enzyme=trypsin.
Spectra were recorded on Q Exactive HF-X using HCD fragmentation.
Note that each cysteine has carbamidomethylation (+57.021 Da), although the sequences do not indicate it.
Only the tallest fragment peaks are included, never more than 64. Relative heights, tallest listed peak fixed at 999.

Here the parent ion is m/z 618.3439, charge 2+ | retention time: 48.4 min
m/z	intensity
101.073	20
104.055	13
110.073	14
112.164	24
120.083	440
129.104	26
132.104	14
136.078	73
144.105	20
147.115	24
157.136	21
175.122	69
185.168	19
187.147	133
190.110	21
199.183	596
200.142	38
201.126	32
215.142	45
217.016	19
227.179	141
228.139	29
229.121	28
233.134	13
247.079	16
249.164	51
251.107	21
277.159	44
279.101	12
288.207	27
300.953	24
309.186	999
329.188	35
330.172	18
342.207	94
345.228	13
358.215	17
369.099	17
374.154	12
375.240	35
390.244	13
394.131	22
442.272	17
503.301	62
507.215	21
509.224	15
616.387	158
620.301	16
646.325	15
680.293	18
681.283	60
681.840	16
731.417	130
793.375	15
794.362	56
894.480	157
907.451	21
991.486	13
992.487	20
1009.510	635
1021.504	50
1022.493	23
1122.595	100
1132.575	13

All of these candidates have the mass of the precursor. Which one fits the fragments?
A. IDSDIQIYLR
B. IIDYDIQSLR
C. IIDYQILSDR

B.

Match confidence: firm, 99%
Ions assigned: {"101.07": "imm. Q", "136.08": "imm. Y", "175.12": "y(1)", "199.18": "a(2)", "201.13": "internal SL", "227.18": "b(2)", "229.12": "internal ID", "251.11": "internal DY-CO", "279.10": "internal DY", "288.21": "y(2)", "329.19": "internal IQS", "342.21": "b(3)", "358.22": "y(3)-NH3", "375.24": "y(3)", "394.13": "internal DYD", "442.27": "internal IQSL", "503.30": "y(4)", "507.22": "internal IDYD", "616.39": "y(5)", "620.30": "b(5)", "731.42": "y(6)", "894.48": "y(7)", "992.49": "y(8)-NH3", "1009.51": "y(8)", "1122.60": "y(9)"}